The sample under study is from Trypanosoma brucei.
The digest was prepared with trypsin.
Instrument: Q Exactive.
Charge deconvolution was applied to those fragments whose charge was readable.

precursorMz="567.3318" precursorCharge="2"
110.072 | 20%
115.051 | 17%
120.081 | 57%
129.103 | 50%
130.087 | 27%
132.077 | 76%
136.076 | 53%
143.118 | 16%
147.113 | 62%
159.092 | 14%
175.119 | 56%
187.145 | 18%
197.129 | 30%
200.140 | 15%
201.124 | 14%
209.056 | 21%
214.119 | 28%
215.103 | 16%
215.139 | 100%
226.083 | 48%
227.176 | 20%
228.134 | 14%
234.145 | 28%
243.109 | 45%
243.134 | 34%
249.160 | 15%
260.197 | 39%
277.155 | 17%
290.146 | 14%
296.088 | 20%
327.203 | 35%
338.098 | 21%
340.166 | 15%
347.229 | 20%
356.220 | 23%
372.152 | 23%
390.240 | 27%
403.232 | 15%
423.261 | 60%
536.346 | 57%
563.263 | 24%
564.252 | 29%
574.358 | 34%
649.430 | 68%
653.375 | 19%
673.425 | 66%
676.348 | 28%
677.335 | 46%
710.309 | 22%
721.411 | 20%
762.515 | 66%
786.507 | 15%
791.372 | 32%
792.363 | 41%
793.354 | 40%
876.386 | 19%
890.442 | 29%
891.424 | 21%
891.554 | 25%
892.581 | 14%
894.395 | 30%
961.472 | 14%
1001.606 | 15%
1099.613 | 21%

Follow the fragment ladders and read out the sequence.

Taking the precursor at m/z 567.3318 with its charge of 2+, we get a neutral mass of 1132.649 Da.

We read the y series from the C-terminus, starting from water plus a proton (19.018):
y1 147.113: +128.095 = K
y2 260.197: +113.084 = L/I
y3 423.261: +163.064 = Y
y4 536.346: +113.085 = L/I
y5 649.430: +113.084 = L/I
y6 762.515: +113.085 = L/I
y7 891.554: +129.039 = E
Last y ion to whole peptide (MH+): 242.10 = a gap that may be N + Q (this step gives no order)

Reading the b ions from the N-terminus, with a proton (1.007) as the start:
b2 243.109: +242.102 = a gap that may be N + Q (this step gives no order)
b3 372.152: +129.043 = E

Reading, N- to C-terminus: [242.102 Da]ELLLYLK (unresolved stretches are given as masses). Leu and Ile weigh the same, so both are written L.

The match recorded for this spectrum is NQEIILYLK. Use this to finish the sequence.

NQ accounts for the 242.102 gap (calc. 242.102).
Total: 1132.649 Da calculated, 1132.649 Da from the precursor.

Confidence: secure
Ions assigned: y1-H2O 129.103 | y1-NH3 130.087 | imm. Y 136.076 | y1 147.113 | b2-NH3 226.083 | b2 243.109 | y2 260.197 | internal EII 356.220 | b3 372.152 | internal ILY 390.240 | y3 423.261 | y4 536.346 | y5 649.430 | y6 762.515 | y7 891.554 | y8-H2O 1001.606